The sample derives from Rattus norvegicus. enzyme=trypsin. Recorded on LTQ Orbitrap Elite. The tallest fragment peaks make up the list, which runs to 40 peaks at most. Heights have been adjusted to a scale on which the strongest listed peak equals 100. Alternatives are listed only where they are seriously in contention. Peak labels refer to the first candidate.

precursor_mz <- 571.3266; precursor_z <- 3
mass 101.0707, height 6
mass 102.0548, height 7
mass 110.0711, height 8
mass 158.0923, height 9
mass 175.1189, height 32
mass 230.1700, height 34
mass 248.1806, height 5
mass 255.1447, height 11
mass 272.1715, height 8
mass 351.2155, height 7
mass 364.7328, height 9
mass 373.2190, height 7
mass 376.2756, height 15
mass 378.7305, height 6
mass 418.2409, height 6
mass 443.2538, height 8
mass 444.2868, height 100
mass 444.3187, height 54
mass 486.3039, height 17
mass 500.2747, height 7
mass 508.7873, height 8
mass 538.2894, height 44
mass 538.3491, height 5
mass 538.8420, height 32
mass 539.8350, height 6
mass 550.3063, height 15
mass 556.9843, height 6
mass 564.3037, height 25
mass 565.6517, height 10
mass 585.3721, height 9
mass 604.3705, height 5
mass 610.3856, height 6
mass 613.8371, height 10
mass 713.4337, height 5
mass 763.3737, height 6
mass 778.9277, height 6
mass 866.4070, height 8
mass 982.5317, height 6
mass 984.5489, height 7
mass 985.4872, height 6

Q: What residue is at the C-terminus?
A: Arginine (R)

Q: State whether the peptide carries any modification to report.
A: Yes. The peptide carries the following: a TMT 6/10/11-plex tag on the N-terminus.

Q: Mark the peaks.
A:
- y1+ +R, 175.1189
- y2+ +P, 272.1715
- y3+ +T, 373.2190
- y4+ +I, 486.3039
- y5+ +V, 585.3721
- y6+ +Q, 713.4337
- b4++, 378.7305
- b5++ +E, 443.2538
- b6++ +N, 500.2747
- b7++ +Q, 564.3037
- b8++ +V, 613.8371
- y1-NH3+, 158.0923
- y2-NH3+, 255.1447
- b3-NH3+, 610.3856
- precursor-NH3+++, 565.6517
- imm. Q, 101.0707
- imm. E, 102.0548
- whole tag, 230.1700

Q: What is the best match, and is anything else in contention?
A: {"[+229.1629]-RLQEENQVITPR": 0.99}

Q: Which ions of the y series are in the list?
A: y1, y2, y3, y4, y5 and y6.